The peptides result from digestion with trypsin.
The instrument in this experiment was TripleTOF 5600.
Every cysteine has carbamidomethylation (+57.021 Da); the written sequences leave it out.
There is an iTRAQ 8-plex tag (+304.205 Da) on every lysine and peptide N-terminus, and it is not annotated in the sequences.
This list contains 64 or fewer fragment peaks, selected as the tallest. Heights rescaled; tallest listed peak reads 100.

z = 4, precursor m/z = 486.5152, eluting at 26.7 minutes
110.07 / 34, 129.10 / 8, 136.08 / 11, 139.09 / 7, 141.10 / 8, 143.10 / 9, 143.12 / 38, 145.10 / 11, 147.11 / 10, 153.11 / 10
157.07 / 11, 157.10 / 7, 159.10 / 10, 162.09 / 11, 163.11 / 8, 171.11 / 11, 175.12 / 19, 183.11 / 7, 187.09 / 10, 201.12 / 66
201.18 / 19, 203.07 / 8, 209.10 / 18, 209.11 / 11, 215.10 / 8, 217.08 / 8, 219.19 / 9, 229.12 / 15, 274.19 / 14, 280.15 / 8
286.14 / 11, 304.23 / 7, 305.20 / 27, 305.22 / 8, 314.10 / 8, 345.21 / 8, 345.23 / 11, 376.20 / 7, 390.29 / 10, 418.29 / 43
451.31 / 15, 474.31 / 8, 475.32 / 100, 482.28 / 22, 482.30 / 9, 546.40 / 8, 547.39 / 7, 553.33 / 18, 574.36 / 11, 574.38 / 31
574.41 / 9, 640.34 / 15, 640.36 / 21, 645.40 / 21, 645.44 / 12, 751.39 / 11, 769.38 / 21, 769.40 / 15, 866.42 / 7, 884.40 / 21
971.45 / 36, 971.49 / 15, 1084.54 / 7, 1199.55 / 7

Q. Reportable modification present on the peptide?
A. Nope.

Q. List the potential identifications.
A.
* IGVAVDLSDESAHAVR (prob. 0.99)

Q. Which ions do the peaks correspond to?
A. 110.07: imm(H), 129.10: GV-CO internal, 143.12: VA-CO internal, 157.10: GV internal, 171.11: VA internal, 175.12: y1, 183.11: LS-H2O internal, 201.12: LS internal, 203.07: SD internal, 215.10: VD internal, 229.12: DL internal, 274.19: y2, 286.14: AVD internal, 345.23: y3, 376.20: y7-H2O++, 390.29: a1, 418.29: b1, 475.32: b2, 482.28: y4, 546.40: a3, 553.33: y5, 574.38: b3, 640.36: y6, 645.44: b4, 751.39: y7-H2O, 769.40: y7, 866.42: y8-H2O, 884.40: y8, 971.45: y9, 1084.54: y10, 1199.55: y11

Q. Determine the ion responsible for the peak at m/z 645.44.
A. The peak at m/z 645.44 is the ion b4, which here means the first 4 residues (IGVA), charge 1+.

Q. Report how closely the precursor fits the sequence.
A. m/z calculated: 486.5179. Resulting error: -5.6 ppm.

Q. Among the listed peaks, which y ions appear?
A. y1, y2, y3, y4, y5, y6, y7, y8, y9, y10 and y11.